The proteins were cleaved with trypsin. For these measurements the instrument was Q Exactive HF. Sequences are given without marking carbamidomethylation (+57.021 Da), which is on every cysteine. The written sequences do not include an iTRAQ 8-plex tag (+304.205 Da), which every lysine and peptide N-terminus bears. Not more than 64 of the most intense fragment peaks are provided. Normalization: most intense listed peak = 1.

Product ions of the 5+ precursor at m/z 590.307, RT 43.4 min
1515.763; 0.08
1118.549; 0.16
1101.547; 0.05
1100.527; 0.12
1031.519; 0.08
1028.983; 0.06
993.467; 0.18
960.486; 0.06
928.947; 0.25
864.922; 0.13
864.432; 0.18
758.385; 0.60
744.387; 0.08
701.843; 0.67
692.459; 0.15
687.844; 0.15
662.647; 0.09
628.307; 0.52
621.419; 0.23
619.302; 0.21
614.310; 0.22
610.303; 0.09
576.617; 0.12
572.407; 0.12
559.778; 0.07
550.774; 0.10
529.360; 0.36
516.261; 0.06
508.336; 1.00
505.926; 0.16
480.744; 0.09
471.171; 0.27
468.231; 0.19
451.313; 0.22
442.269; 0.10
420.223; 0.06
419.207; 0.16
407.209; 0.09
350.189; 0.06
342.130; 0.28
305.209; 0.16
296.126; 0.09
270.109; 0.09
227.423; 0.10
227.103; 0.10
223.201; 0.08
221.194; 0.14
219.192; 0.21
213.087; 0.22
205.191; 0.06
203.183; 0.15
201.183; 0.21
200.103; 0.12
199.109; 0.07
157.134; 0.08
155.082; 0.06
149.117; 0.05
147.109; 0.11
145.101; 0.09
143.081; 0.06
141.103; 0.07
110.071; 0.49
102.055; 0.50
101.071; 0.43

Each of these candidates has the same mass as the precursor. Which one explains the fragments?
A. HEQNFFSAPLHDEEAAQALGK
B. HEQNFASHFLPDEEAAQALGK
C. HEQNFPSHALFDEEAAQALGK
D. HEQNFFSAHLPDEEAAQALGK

The answer is HEQNFASHFLPDEEAAQALGK, option B. Matched b and y ions per candidate: 15 for A, 26 for B, 15 for C and 20 for D.

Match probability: 0.99
Assigned peaks: y1 at 451.313, y2 at 508.336, y3 at 621.419, y4 at 692.459, b1 at 442.269, b3++ at 350.189, b4++ at 407.209, b5 at 960.486, b5++ at 480.744, b6 at 1031.519, b6++ at 516.261, b7 at 1118.549, b7++ at 559.778, b8++ at 628.307, b8+++ at 419.207, b9++ at 701.843, b9+++ at 468.231, b10 at 1515.763, b10++ at 758.385, b10+++ at 505.926, b12++ at 864.432, b12+++ at 576.617, b13++ at 928.947, b14++ at 993.467, b14+++ at 662.647, b15++ at 1028.983, b7-H2O at 1100.527, b7-H2O++ at 550.774, b8-H2O++ at 619.302, internal-AA at 143.081, internal-AQ at 200.103, internal-PD at 213.087, internal-PDE at 342.130, internal-PDEE at 471.171, immonium Q at 101.071, immonium E at 102.055, immonium H at 110.071, intact tag at 305.209